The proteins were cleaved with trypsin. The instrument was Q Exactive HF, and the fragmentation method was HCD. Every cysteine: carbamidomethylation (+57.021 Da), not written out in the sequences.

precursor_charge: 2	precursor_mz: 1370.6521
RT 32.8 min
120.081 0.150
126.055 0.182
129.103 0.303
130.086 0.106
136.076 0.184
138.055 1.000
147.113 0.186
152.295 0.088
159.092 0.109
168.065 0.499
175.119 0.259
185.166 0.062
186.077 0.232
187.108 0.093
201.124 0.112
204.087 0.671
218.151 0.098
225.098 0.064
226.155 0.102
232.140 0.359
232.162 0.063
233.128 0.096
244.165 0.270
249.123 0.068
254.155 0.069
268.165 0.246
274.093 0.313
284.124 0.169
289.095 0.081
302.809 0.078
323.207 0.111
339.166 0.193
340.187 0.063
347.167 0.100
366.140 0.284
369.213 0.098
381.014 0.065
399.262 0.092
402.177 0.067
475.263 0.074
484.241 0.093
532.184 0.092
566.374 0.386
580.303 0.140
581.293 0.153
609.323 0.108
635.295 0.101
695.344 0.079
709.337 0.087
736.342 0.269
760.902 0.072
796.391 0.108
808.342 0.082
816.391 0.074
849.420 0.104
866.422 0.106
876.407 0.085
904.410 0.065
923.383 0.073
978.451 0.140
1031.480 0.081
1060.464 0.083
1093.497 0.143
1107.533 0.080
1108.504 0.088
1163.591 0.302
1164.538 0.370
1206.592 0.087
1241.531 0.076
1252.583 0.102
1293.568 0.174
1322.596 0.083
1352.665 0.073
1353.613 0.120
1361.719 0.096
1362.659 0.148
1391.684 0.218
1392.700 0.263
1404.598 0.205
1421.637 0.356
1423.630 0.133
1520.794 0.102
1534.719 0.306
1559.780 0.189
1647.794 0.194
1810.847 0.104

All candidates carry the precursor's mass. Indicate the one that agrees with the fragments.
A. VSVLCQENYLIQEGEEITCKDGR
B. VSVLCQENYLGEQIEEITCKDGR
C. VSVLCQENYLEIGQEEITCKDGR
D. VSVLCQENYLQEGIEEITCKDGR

The answer is VSVLCQENYLIQEGEEITCKDGR, option A. For the b and y ions, the match counts are 19 for A, 16 for B, 16 for C and 16 for D.

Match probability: 99%
Fragment assignments: {"y10": 1164.538, "y2": 232.140, "y12": 1421.637, "y13": 1534.719, "y6": 736.342, "y1": 175.119, "b3-H2O": 268.165, "y12-NH3": 1404.598, "y14": 1647.794, "Y immonium": 136.076, "y11": 1293.568, "b9": 1093.497, "y8": 978.451, "y7": 849.420, "y15": 1810.847, "y5": 635.295, "y3": 347.167, "b2": 187.108, "int CQEN": 532.184, "b4": 399.262, "b10": 1206.592, "b7": 816.391, "y4": 475.263}